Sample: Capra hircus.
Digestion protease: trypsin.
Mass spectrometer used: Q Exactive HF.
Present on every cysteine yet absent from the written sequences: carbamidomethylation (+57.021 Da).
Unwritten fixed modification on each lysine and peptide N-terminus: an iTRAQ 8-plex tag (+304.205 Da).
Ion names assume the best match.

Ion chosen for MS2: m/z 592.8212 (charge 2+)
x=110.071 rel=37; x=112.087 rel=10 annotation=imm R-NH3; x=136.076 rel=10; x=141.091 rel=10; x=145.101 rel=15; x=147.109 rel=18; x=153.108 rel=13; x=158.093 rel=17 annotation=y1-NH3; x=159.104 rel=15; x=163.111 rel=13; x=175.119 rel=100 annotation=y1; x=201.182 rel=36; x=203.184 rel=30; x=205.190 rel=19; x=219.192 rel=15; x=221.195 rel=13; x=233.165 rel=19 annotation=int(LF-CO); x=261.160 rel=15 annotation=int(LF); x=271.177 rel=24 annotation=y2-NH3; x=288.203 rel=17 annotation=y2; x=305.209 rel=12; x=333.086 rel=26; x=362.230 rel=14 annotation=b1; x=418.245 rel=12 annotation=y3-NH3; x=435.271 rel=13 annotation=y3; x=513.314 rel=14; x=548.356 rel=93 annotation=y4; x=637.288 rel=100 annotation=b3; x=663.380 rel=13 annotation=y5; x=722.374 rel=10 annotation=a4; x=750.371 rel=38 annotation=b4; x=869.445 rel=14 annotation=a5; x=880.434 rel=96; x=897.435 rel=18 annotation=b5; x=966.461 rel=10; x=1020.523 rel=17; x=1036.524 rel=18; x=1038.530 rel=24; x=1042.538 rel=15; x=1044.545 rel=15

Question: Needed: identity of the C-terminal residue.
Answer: Arginine, R.

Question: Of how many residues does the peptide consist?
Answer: Residues: 7.

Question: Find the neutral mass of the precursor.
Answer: Evaluating 2 × (m/z − 1.00728) gives 1183.628 Da.

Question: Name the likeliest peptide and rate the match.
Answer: GCDLFIR (99%)

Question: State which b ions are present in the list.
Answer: b1, b3, b4 and b5.